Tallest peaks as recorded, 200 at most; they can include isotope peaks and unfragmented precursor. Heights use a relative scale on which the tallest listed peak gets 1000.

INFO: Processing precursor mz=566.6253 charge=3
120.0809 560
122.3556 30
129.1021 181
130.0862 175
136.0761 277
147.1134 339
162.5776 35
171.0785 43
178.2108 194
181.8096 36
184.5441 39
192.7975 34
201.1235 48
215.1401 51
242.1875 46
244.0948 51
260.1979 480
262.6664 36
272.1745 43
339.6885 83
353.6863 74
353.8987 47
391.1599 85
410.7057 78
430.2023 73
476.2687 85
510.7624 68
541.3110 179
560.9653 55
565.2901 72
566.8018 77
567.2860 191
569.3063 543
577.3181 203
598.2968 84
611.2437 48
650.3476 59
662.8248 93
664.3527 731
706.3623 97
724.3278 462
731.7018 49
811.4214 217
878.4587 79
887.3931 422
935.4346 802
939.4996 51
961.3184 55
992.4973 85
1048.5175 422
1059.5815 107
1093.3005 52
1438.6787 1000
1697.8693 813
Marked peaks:
147.1134 y(1) +K
260.1979 y(2) +I
650.3476 y(5) +FQD
878.4587 y(7) +DL
992.4973 y(8) +N
569.3063 b(5)
706.3623 b(6) +H
353.6863 b(6) 2+
410.7057 b(7) 2+ +N
935.4346 b(8) +D
1048.5175 b(9) +L
598.2968 b(10) 2+ +F
1438.6787 b(12) +QD
129.1021 y(1)-H2O
130.0862 y(1)-NH3
242.1875 y(2)-H2O
541.3110 a(5)
1697.8693 p
244.0948 int QD
391.1599 int FQD
120.0809 Imm-F
Peptide call: SREPVHNDLFQDIK [99%]
Chemical formula: C74H116N22O24
Calculated monoisotopic mass: 1696.8533 Da
Species: Trichoplusia ni

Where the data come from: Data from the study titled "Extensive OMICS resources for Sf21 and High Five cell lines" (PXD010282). Organisms in this study: Spodoptera frugiperda and Trichoplusia ni. Recorded for this sample: strain: High Five; material: cells; extract: tryptic peptides, high pH reversed-phase prefractionated; method: MaxQuant Andromeda peak list, HCD FTMS. The digestion used trypsin. The software merged each recognised isotope cluster into one peak at charge 1.